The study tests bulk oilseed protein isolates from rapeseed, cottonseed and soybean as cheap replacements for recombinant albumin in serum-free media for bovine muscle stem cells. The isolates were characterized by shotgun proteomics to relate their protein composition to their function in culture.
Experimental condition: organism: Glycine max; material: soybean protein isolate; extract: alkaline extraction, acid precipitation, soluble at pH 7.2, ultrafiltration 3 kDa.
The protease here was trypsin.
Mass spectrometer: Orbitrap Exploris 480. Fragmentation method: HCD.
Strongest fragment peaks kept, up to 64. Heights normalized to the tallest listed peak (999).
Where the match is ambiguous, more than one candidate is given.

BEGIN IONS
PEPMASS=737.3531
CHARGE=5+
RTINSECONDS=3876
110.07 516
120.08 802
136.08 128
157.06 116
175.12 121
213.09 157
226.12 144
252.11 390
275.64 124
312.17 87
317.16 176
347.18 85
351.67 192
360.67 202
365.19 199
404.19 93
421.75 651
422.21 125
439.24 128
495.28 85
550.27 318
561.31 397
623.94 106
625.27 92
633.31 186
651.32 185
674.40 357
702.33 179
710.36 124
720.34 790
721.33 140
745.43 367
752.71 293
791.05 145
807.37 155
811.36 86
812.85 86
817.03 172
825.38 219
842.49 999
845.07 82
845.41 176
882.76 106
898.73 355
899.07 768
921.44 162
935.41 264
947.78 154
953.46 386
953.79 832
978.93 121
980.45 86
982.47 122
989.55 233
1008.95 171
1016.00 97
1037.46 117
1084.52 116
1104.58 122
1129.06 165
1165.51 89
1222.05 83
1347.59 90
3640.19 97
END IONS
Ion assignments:
110.07 Imm-H
120.08 Imm-F
136.08 Imm-Y
175.12 y1
213.09 int PD
226.12 int PQ
252.11 b2
275.64 b5^2
317.16 b6-H2O^2
347.18 b3-H2O
360.67 b7-H2O^2
365.19 b3
404.19 b8-H2O^2
421.75 y7^2
422.21 b4
495.28 y8^2
550.27 b5
561.31 y4
633.31 b6-H2O
651.32 b6
674.40 y5
720.34 b7-H2O
721.33 b7-NH3
745.43 y6
807.37 b8-H2O
825.38 b8
842.49 y7
921.44 p^4
989.55 y8
1016.00 y19^2
1037.46 b10
1347.59 b26^2
Top hit: HNIGQTSSPDIYNPQAGSVTTATSLDFPALSWLR plus a calcium ion in place of two protons (+37.947 Da), site not determined, probability 40%